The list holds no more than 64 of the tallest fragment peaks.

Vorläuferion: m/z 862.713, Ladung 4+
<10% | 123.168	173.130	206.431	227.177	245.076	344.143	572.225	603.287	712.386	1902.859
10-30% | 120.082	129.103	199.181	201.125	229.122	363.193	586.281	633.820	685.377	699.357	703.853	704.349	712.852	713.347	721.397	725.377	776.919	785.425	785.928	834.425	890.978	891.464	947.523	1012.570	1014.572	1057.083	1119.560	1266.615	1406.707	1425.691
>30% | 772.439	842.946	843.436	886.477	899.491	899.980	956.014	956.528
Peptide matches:
* DLDELLKYEFASIILDEAQNIKNPNTITAR (almost certain)
PTMs: none | Calculated mass: 3446.7933 Da | Cleavages seen: 15 of 29 | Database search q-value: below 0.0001 | Protein match: Helicase (C3Y92_03985, A0A4P6HH53) | Protein positions: 720-749 | Order taken from the database: D1-L2, E4-L5, K7-E9, A11-S12, E17-A18, Q19-I21, P24-R30
Peak identities: 120.082 (immonium F), 199.181 (int(LL-CO)), 201.125 (a2), 227.177 (int(LL)), 229.122 (b2), 245.076 (int(DE)), 344.143 (b3), 586.281 (b5), 633.820 (b10 2+), 685.377 (y12 2+), 699.357 (b6), 703.853 (b12-H2O 2+), 704.349 (b12-NH3 2+), 712.386 (y13-NH3 2+), 712.852 (b12 2+), 772.439 (y7), 776.919 (y14-NH3 2+), 785.425 (y14 2+), 785.928 (y14 2+ M+1), 834.425 (y15-NH3 2+), 842.946 (y15 2+), 886.477 (y8), 890.978 (y16-NH3 2+), 899.491 (y16 2+), 947.523 (y17-NH3 2+), 956.014 (y17 2+), 1012.570 (y18 2+), 1014.572 (y9), 1119.560 (b9), 1266.615 (b10), 1406.707 (b12-H2O)

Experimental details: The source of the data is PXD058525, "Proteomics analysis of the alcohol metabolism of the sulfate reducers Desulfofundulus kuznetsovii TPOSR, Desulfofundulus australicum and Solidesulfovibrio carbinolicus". Sample conditions: material: cells; genotype: wild type; treatment: electron donor: methanol; dose: 20 mM; medium: sulfate basal medium with cobalt and vitamin B12; time: mid-exponential phase. The protease here was trypsin. Instrument: Orbitrap Exploris 480, HCD.